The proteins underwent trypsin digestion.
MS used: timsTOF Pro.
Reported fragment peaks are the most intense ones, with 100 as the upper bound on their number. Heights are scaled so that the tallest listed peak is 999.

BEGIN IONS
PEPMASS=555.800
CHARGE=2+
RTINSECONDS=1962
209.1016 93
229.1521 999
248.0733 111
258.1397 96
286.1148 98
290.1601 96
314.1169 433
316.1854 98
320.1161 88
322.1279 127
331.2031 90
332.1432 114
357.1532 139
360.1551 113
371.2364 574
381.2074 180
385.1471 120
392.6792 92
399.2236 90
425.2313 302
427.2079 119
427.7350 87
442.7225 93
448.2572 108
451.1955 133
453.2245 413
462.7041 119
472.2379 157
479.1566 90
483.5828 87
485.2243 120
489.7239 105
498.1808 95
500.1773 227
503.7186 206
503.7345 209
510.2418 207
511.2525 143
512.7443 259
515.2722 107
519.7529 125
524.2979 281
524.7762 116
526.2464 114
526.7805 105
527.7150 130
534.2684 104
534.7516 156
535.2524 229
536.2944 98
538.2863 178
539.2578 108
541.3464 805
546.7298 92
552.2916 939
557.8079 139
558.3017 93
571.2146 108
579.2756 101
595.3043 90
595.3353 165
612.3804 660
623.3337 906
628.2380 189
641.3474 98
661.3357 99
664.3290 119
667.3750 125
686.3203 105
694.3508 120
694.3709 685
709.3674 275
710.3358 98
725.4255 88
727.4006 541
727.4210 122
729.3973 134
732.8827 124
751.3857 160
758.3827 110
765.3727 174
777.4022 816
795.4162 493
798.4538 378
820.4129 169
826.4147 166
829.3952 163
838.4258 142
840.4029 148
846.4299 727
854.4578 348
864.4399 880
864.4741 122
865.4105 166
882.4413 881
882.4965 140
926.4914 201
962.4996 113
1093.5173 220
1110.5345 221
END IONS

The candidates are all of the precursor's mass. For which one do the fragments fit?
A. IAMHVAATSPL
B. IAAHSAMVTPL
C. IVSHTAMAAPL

Candidate A. Matched fragment ions of the b and y series: 9 for A, 3 for B and 2 for C.

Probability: 0.99
Peak assignments:
  229.1521 y2
  316.1854 y3
  399.2236 y4-H2O
  425.2313 a4
  453.2245 b4
  524.2979 a5
  552.2916 b5
  595.3353 a6
  623.3337 b6
  694.3709 b7
  777.4022 b8-H2O
  795.4162 b8
  854.4578 a9
  864.4399 b9-H2O
  882.4413 b9
  926.4914 y9